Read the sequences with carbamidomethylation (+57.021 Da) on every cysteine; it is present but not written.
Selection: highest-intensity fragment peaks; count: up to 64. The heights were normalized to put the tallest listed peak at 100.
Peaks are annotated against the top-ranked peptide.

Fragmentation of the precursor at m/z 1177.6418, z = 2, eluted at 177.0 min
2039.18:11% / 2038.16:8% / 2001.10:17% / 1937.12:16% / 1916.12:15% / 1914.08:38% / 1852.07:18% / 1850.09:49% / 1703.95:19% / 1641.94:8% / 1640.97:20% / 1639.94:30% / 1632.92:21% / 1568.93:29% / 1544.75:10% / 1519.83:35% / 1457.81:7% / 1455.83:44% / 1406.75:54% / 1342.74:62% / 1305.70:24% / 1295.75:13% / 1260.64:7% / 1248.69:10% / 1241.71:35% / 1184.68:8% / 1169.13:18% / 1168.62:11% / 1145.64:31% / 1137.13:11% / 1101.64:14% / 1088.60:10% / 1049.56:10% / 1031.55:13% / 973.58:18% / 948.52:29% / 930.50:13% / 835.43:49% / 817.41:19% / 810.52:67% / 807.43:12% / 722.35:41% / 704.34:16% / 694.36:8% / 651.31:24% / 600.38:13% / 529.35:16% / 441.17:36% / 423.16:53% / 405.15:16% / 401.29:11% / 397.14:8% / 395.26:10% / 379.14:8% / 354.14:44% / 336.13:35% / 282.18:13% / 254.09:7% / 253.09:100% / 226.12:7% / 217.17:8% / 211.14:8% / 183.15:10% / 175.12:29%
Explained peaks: y1 +R at 175.12, y3 +LI at 401.29, y4 +Q at 529.35, y5 +A at 600.38, y7 +PL at 810.52, y8 +Y at 973.58, y9 +Q at 1101.64, y10 +M(ox) at 1248.69, y11 +G at 1305.70, y12 +T at 1406.75, y13 +I at 1519.83, y14 +L at 1632.92, y15 +A at 1703.95, y17 +PL at 1914.08, y18 +S at 2001.10, b2 +DH at 253.09, b3 +T at 354.14, b4 +S at 441.17, b6 +PL at 651.31, b7 +A at 722.35, b8 +L at 835.43, b9 +I at 948.52, b10 +T at 1049.56, b14 at 1544.75, y10-CH4SO at 1184.68, y11-CH4SO at 1241.71, y12-CH4SO at 1342.74, y13-CH4SO at 1455.83, y15-CH4SO at 1639.94, y17-CH4SO at 1850.09, y18-CH4SO at 1937.12, y19-CH4SO at 2038.16, b3-H2O at 336.13, b4-H2O at 423.16, b7-H2O at 704.34, b8-H2O at 817.41, b9-H2O at 930.50, b10-H2O at 1031.55, a8 at 807.43, parent-CH4SO^2 at 1145.64, parent-H2O^2 at 1168.62, parent-NH3^2 at 1169.13, internal PL-CO at 183.15, internal PL at 211.14, internal PLA at 282.18, internal PLAL at 395.26
Suggested sequence: DHTSPLALITGM(ox)QYPLAQLIR, probability 90%
Precursor error: +9.6 ppm | Intensity explained: 85% | Backbone bonds with an ion: 16 of 20 | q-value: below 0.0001 | Organism: Danio rerio | Observed mass: 2353.269 Da | Order not shown by the fragments: D1-H2, P5-L6, P15-L16

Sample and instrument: The sample derives from Danio rerio. The digest was prepared with trypsin. Instrument = Q Exactive.